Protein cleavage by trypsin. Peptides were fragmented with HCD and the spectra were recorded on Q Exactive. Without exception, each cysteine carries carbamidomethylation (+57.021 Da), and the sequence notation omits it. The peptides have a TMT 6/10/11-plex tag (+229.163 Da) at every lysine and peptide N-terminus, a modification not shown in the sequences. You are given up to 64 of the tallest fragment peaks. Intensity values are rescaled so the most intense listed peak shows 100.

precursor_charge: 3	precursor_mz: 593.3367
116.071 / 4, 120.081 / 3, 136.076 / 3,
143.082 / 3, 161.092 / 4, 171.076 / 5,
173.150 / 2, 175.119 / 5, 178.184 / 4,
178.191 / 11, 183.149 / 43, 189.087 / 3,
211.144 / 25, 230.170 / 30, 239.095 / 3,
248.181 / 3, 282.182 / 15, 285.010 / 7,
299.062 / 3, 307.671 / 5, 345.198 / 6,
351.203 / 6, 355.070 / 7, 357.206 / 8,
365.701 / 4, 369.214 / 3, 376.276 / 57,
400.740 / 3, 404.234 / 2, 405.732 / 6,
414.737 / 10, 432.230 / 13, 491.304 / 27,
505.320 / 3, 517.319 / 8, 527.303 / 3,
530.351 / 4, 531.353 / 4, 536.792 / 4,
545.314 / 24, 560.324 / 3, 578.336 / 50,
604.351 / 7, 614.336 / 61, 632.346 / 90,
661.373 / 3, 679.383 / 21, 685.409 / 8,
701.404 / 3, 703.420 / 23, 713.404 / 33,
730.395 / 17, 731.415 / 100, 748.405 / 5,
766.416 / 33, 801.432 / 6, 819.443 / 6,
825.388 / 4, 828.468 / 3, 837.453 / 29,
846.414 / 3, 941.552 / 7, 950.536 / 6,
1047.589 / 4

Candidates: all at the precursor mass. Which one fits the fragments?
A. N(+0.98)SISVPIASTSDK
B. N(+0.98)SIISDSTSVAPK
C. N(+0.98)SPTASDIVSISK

Selected: A, N(+0.98)SISVPIASTSDK. Ion types: b and y; matched: 15 for A, 4 for B and 3 for C.

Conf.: 0.99
What each peak is:
m/z 161.092: int. ST-CO
m/z 171.076: int. ST-H2O
m/z 183.149: int. PI-CO
m/z 189.087: int. ST
m/z 211.144: int. PI
m/z 230.170: whole tag
m/z 282.182: int. PIA
m/z 345.198: b1+
m/z 369.214: int. PIAS
m/z 376.276: y1+
m/z 404.234: a2+
m/z 432.230: b2+
m/z 491.304: y2+
m/z 517.319: a3+
m/z 527.303: b3-H2O+
m/z 545.314: b3+
m/z 560.324: y3-H2O+
m/z 578.336: y3+
m/z 604.351: a4+
m/z 614.336: b4-H2O+
m/z 632.346: b4+
m/z 661.373: y4-H2O+
m/z 679.383: y4+
m/z 703.420: a5+
m/z 713.404: b5-H2O+
m/z 731.415: b5+
m/z 748.405: y5-H2O+
m/z 766.416: y5+
m/z 819.443: y6-H2O+
m/z 828.468: b6+
m/z 837.453: y6+
m/z 941.552: b7+
m/z 950.536: y7+
m/z 1047.589: y8+